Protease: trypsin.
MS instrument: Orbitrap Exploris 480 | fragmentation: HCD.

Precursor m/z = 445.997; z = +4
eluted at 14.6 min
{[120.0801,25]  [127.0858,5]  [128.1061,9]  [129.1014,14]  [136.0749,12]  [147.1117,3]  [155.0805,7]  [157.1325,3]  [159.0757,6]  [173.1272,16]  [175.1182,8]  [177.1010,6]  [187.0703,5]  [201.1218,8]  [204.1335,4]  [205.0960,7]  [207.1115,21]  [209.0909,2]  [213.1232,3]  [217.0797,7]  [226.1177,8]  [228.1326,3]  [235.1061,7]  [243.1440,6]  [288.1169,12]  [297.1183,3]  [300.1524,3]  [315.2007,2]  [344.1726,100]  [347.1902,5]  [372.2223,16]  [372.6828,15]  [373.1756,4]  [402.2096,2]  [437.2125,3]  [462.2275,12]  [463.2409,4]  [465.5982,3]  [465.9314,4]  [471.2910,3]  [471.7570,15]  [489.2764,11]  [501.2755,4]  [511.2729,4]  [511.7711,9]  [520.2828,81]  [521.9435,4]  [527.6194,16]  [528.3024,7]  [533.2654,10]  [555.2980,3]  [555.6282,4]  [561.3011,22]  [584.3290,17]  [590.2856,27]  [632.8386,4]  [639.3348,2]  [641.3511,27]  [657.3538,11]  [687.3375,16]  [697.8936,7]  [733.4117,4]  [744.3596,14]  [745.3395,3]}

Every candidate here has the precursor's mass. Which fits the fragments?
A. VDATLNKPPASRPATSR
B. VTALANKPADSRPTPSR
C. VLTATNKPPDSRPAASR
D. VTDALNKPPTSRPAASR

Option D: VTDALNKPPTSRPAASR. A count of matched b and y ions gives 9 for A, 4 for B, 3 for C and 14 for D.

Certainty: 99%
Fragment assignments: 175.1182 y1 +R | 501.2755 y5 | 471.7570 y9^2 | 520.2828 y10^2 +P | 347.1902 y10^3 | 584.3290 y11^2 +K | 641.3511 y12^2 +N | 697.8936 y13^2 +L | 465.5982 y13^3 | 733.4117 y14^2 +A | 489.2764 y14^3 | 527.6194 y15^3 +D | 561.3011 y16^3 +T | 201.1218 b2 +VT | 463.2409 y9-NH3^2 | 511.2729 y10-H2O^2 | 511.7711 y10-NH3^2 | 632.8386 y12-NH3^2 | 173.1272 a2 | 288.1169 internal-TDA | 300.1524 internal-DAL | 465.9314 y13^3 M+1